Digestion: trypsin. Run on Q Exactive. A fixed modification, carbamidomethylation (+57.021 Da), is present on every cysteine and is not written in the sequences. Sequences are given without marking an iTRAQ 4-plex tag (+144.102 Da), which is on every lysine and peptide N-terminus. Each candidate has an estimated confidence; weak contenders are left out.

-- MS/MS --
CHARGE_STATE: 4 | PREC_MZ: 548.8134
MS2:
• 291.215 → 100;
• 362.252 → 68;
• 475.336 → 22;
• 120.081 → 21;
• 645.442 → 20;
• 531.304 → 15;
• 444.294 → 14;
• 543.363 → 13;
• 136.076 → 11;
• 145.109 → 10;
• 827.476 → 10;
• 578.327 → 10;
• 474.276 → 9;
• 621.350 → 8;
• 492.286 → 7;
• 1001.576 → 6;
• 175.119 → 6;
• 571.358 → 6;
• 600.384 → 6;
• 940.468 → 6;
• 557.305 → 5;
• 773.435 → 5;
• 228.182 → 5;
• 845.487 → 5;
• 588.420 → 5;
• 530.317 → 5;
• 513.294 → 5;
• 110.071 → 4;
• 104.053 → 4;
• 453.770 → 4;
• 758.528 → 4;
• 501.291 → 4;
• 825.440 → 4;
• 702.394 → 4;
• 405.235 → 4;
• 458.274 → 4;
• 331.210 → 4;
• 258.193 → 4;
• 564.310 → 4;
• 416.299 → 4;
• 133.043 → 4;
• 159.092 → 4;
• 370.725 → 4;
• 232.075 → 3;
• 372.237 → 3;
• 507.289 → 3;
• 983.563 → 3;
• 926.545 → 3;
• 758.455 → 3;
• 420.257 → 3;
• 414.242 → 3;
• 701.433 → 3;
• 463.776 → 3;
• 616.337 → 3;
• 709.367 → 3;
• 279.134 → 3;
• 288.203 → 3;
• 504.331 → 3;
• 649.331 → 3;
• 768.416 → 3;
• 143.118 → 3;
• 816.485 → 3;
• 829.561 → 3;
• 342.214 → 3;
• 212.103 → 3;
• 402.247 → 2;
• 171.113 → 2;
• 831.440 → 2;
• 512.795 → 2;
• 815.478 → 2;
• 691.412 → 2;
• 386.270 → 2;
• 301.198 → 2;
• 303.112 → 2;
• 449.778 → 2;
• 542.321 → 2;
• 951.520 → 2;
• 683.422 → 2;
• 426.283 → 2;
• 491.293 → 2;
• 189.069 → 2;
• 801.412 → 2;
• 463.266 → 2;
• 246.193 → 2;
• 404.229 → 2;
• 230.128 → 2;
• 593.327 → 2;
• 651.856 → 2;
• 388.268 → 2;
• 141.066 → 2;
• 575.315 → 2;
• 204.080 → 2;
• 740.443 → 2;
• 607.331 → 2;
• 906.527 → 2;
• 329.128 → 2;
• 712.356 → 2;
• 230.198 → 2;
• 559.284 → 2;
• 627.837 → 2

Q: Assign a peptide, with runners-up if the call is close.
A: VSIVGTGSVGMACAIGIIAK 0.99

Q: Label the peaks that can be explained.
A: 291.215 = y1, 362.252 = y2, 475.336 = y3, 588.420 = y4, 645.442 = y5, 758.528 = y6, 829.561 = y7, 825.440 = y16 2+, 331.210 = b2, 444.294 = b3, 543.363 = b4, 600.384 = b5, 701.433 = b6, 758.455 = b7, 845.487 = b8, 1001.576 = b10, 616.337 = y11-NH3 2+, 426.283 = b3-H2O, 683.422 = b6-H2O, 740.443 = b7-H2O, 827.476 = b8-H2O, 926.545 = b9-H2O, 983.563 = b10-H2O, 416.299 = a3, 143.118 = IG-CO internal, 171.113 = IG internal, 189.069 = GM internal, 204.080 = AC-CO internal, 232.075 = AC internal, 303.112 = ACA internal, 104.053 = immonium M, 133.043 = immonium C(cam), 145.109 = cleaved tag

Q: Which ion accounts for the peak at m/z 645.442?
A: The annotation at m/z 645.442 is y5, which stands for the last 5 residues (GIIAK), charge 1+.

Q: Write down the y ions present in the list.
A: y1, y2, y3, y4, y5, y6, y7 and y16.

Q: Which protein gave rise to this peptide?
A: L-lactate dehydrogenase (Ldhal6b, Q8BVP2), residues 73 to 92.

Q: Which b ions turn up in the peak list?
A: b2, b3, b4, b5, b6, b7, b8 and b10.